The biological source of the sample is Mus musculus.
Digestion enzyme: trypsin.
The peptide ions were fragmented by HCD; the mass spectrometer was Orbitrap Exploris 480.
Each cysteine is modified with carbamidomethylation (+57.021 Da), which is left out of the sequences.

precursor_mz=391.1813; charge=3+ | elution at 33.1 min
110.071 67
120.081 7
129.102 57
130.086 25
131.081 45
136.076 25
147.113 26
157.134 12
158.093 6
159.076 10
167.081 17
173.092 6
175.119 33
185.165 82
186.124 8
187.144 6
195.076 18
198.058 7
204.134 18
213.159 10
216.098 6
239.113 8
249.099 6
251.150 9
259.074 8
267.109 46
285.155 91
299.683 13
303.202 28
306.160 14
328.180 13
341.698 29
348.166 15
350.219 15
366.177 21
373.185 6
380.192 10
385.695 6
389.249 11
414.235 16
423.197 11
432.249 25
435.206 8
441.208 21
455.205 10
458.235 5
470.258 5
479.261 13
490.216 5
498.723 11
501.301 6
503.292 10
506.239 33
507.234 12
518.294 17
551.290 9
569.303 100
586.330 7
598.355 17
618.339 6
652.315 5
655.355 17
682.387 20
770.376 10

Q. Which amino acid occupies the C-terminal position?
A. That is arginine (R).

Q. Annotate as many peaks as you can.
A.
175.12  y1
389.25  y3
518.29  y4
655.36  y5
328.18  y5^2+
770.38  y6
385.70  y6^2+
507.23  y8^2+
159.08  b2
158.09  y1-17
186.12  y3-18^2+
441.21  y7-18^2+
498.72  y8-17^2+
490.22  b9-18^2+
131.08  a2
110.07  imm(H)

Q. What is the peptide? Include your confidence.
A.
* SANEDHETIR [99%]